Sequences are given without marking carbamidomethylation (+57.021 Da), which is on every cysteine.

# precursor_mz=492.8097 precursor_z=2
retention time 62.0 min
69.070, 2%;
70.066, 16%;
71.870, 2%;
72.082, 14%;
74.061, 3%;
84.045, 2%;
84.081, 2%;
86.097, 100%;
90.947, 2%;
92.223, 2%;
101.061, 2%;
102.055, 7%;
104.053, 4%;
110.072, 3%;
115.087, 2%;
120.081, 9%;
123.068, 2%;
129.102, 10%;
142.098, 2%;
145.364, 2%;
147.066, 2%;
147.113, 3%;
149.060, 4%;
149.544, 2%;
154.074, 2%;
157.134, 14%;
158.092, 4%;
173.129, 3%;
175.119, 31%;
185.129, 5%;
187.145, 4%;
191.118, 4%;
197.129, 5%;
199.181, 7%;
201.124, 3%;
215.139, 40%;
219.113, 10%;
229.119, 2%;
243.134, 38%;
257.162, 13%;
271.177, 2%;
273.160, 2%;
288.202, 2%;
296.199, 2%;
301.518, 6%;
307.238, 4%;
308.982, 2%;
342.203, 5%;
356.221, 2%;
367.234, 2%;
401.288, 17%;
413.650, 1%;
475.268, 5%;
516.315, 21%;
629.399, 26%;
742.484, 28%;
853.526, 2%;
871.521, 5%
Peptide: LEIIDLIR (almost certain, 99%)
Mods: none | Calculated mass: 983.6015 Da | Precursor error: +3.4 ppm | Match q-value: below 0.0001 | Precursor neutral mass: 983.605 Da | Residues whose order the peaks leave open: none
Fragment matches:
69.070, 2% <?>;
70.066, 16% <?>;
71.870, 2% <?>;
72.082, 14% <?>;
74.061, 3% <?>;
84.045, 2% <imm(E-H2O)>;
84.081, 2% <?>;
86.097, 100% <imm(L/I)>;
90.947, 2% <?>;
92.223, 2% <?>;
101.061, 2% <?>;
102.055, 7% <imm(E)>;
104.053, 4% <?>;
110.072, 3% <?>;
115.087, 2% <?>;
120.081, 9% <?>;
123.068, 2% <?>;
129.102, 10% <?>;
142.098, 2% <?>;
145.364, 2% <?>;
147.066, 2% <?>;
147.113, 3% <?>;
149.060, 4% <?>;
149.544, 2% <?>;
154.074, 2% <?>;
157.134, 14% <?>;
158.092, 4% <y1-NH3>;
173.129, 3% <?>;
175.119, 31% <y1>;
185.129, 5% <?>;
187.145, 4% <?>;
191.118, 4% <?>;
197.129, 5% <?>;
199.181, 7% <?>;
201.124, 3% <int(ID-CO)>;
215.139, 40% <a2>;
219.113, 10% <?>;
229.119, 2% <int(ID)>;
243.134, 38% <b2>;
257.162, 13% <?>;
271.177, 2% <y2-NH3>;
273.160, 2% <?>;
288.202, 2% <y2>;
296.199, 2% <?>;
301.518, 6% <?>;
307.238, 4% <?>;
308.982, 2% <?>;
342.203, 5% <int(IID)>;
356.221, 2% <b3>;
367.234, 2% <?>;
401.288, 17% <y3>;
413.650, 1% <?>;
475.268, 5% <?>;
516.315, 21% <y4>;
629.399, 26% <y5>;
742.484, 28% <y6>;
853.526, 2% <?>;
871.521, 5% <y7>

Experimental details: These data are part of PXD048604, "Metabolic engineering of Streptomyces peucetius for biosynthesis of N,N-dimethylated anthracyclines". Sample species: Streptomyces peucetius subsp. caesius. The digesting enzyme was trypsin. Fragment spectra were generated by HCD and measured on Q Exactive HF.